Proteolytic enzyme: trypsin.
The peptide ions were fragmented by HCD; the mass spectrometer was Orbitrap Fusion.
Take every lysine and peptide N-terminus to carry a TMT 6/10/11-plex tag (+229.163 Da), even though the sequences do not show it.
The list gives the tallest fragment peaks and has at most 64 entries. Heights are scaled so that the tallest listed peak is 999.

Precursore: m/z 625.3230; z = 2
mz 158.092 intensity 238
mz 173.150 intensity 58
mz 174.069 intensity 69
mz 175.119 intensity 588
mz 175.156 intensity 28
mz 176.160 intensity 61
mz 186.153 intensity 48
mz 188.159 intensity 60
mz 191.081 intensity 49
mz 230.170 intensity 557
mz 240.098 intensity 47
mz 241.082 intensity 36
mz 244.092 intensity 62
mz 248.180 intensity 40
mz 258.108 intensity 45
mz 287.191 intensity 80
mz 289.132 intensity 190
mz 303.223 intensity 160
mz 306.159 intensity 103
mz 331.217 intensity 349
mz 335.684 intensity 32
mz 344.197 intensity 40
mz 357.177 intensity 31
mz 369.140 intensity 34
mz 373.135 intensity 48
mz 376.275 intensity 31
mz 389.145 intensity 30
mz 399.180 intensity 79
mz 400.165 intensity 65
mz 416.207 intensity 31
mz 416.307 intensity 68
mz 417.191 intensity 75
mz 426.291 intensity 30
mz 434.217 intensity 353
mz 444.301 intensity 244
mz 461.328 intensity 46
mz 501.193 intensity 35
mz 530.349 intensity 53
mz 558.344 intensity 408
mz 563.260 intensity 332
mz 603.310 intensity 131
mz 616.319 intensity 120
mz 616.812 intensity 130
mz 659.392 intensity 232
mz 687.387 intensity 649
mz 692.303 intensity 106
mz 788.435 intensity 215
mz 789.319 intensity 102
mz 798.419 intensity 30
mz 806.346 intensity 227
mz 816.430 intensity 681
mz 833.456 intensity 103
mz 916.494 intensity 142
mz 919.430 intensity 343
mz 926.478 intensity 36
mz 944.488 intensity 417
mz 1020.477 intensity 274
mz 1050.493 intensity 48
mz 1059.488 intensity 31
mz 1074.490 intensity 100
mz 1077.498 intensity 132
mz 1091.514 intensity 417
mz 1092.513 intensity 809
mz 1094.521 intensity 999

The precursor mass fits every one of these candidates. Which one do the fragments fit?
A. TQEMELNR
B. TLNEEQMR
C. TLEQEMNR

B
The b and y ion matches total 3 for A, 13 for B and 5 for C.

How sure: firm
Fragment assignments:
175.119: y1
306.159: y2
434.217: y3
563.260: y4
692.303: y5
806.346: y6
919.430: y7
331.217: b1
444.301: b2
558.344: b3
687.387: b4
816.430: b5
944.488: b6
158.092: y1-NH3
289.132: y2-NH3
416.207: y3-H2O
417.191: y3-NH3
789.319: y6-NH3
426.291: b2-H2O
798.419: b5-H2O
926.478: b6-H2O
303.223: a1
416.307: a2
530.349: a3
659.392: a4
788.435: a5
916.494: a6
616.319: p-H2O++
616.812: p-NH3++
240.098: internal EQ-H2O
244.092: internal NE
258.108: internal EQ
357.177: internal LNE
373.135: internal NEE
389.145: internal EQM
501.193: internal NEEQ
230.170: intact tag